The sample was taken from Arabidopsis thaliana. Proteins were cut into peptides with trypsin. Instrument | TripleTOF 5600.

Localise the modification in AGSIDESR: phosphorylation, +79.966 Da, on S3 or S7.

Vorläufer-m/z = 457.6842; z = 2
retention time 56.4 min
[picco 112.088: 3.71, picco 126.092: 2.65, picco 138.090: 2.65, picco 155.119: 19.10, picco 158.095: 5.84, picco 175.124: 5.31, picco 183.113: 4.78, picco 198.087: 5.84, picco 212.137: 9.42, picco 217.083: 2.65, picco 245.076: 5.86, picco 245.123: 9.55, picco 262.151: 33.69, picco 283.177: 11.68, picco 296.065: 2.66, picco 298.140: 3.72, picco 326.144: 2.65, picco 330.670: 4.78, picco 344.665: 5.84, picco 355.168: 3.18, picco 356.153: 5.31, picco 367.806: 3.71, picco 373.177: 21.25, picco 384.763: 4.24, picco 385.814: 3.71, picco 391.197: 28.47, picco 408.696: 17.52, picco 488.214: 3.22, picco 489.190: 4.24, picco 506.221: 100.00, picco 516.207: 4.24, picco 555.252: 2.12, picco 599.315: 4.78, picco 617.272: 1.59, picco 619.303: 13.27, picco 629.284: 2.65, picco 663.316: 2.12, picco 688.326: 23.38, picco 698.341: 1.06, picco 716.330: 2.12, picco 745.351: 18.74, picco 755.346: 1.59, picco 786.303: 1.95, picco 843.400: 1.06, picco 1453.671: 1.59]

y2 at 262.151, y3 at 391.197 and y4 at 506.221 will fit S3 but will not fit S7. S3 carries the modification: AGS(ph)IDESR.

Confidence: firm, 99%
Labelled peaks:
y4 506.22
y2 262.15
y3 391.20
y6-H3PO4 688.33
y7-H3PO4 745.35
precursor-H3PO4++ 408.70
y5 619.30
y2-NH3 245.12
int DE 245.08
b3-H3PO4 198.09
y6-H3PO4++ 344.67
y4-NH3 489.19
Imm-R-NH3 112.09
y4-H2O 488.21
b3 296.07
int ES 217.08
y6 786.30